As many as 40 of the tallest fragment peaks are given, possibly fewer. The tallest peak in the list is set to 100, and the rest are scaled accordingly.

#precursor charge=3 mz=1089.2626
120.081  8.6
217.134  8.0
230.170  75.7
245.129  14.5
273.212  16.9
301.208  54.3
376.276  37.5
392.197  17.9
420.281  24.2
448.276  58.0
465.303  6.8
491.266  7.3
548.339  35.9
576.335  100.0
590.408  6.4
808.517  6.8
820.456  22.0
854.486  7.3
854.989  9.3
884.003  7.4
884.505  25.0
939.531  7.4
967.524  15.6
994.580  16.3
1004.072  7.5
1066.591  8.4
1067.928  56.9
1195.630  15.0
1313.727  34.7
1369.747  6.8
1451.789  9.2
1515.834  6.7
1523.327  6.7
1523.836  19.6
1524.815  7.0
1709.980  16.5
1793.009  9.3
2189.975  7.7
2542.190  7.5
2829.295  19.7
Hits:
#1 (tmt)-AFQPFFVELTM(ox)PYSVIRGEAFTLK(tmt) [99%]
PTMs: a TMT 6/10/11-plex tag on the N-terminus, oxidation on M11 and a TMT 6/10/11-plex tag on K24 | Molecular formula: C150[13C]8H239N31[15N]2O39S | Theoretical neutral mass: 3264.7663 Da | Precursor error: -0.1 ppm | Matched intensity: 77% | Cleavages seen: 12 of 23 | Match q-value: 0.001 | Source protein: Alpha-2-macroglobulin (A2M, P01023) | Protein positions: 788-811 | Taxon: Homo sapiens
Ions assigned: y1 = 376.276 | y3 = 590.408 | y5 = 808.517 | y7 = 994.580 | y13 = 1709.980 | b1 = 301.208 | b2 = 448.276 | b3 = 576.335 | b5 = 820.456 | b6 = 967.524 | b7 = 1066.591 | b8 = 1195.630 | y14-CH4SO = 1793.009 | a1 = 273.212 | a2 = 420.281 | a3 = 548.339 | a6 = 939.531 | parent-CH4SO^3 = 1067.928 | internal PF-CO = 217.134 | internal PF = 245.129 | internal PFF = 392.197 | internal PFFV = 491.266 | F immonium = 120.081 | tag ion = 230.170

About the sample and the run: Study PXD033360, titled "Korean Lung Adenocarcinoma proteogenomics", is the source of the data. Sample from Homo sapiens. Protease: trypsin. Mass spectrometer: Q Exactive. Fragmentation method: HCD.